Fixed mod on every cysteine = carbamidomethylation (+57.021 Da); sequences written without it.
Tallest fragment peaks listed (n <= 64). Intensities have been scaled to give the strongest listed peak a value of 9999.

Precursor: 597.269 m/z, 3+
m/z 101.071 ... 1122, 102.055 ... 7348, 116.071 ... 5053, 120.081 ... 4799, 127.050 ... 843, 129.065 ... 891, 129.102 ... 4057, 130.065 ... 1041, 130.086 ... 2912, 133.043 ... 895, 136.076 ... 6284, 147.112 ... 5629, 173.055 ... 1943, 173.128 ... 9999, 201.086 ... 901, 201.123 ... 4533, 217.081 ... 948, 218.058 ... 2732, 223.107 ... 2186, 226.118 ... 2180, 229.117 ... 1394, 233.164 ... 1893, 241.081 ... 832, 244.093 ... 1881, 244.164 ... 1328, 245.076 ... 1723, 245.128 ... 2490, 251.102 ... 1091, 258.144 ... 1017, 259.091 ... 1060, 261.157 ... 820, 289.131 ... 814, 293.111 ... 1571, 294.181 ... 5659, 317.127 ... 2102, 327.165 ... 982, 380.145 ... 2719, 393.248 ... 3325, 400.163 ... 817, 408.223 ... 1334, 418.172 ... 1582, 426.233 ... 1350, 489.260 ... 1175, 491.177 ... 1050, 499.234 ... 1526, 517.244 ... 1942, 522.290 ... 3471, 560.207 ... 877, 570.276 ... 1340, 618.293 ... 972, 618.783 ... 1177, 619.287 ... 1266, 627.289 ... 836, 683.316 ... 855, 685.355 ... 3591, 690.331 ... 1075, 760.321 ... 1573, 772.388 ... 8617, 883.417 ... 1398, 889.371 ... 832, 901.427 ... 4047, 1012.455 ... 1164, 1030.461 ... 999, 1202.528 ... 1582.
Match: TVGCVAGDEESYEVFK (very strong, 99%)
Mods: only the fixed ones
Elemental formula: C77H116N18O29S
Calculated mass: 1788.7876 Da
Marked peaks:
147.112  y1
294.181  y2
393.248  y3
522.290  y4
685.355  y5
772.388  y6
901.427  y7
1030.461  y8
1202.528  y10
201.123  b2
258.144  b3
418.172  b4
517.244  b5
760.321  b8
889.371  b9
129.102  y1-H2O
130.086  y1-NH3
883.417  y7-H2O
1012.455  y8-H2O
400.163  b4-H2O
499.234  b5-H2O
627.289  b7-H2O
173.128  a2
101.071  int. AG-CO
129.065  int. AG
173.055  int. GD
217.081  int. ES
218.058  int. GC
223.107  int. SY-CO
229.117  int. EV
241.081  int. EE-H2O
244.093  int. AGD
245.076  int. DE
251.102  int. SY
259.091  int. EE
293.111  int. YE
317.127  int. VGC
380.145  int. ESY
102.055  imm. E
120.081  imm. F
133.043  imm. C(cam)
136.076  imm. Y

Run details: Sample species: Homo sapiens. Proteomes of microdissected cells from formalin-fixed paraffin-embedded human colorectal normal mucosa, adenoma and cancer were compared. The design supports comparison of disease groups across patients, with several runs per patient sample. The technique used to fragment the peptides was HCD.